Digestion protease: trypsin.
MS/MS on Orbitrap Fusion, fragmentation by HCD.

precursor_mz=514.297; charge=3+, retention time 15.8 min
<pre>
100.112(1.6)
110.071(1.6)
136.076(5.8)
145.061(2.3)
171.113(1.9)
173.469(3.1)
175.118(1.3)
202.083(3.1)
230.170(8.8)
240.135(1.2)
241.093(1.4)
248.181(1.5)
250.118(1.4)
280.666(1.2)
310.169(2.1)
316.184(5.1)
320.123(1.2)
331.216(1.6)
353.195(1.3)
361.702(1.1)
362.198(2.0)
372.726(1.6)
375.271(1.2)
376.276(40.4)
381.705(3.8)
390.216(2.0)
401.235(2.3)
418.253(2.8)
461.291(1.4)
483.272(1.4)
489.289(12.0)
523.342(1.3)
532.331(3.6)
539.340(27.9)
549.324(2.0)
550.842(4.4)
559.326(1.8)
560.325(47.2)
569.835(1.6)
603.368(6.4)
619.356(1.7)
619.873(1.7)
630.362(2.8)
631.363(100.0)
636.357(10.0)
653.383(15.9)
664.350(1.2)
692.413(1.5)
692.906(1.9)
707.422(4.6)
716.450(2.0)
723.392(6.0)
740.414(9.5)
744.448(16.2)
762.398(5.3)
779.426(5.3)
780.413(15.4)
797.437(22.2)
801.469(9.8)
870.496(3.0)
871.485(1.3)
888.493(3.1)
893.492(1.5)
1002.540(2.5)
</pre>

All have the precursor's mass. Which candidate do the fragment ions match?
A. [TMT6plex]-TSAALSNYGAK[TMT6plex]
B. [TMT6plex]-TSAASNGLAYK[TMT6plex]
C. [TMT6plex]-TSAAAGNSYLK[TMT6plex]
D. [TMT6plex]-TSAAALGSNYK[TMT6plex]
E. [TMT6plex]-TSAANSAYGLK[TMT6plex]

D

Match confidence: very high, 99%
Peak labels: y1 376.276; y2 539.340; y3 653.383; y4 740.414; y5 797.437; b1 331.216; b2 418.253; b3 489.289; b4 560.325; b5 631.363; b6 744.448; b7 801.469; b8 888.493; b9 1002.540; y3-NH3 636.357; y4-NH3 723.392; y4-H2O++ 361.702; y4-NH3++ 362.198; y5-H2O 779.426; y5-NH3 780.413; y5-H2O++ 390.216; y6-NH3 893.492; b8-H2O 870.496; a3 461.291; a4 532.331; a5 603.368; a6 716.450; int. GS 145.061; int. LG 171.113; int. SN 202.083; immonium Y 136.076; cleaved tag 230.170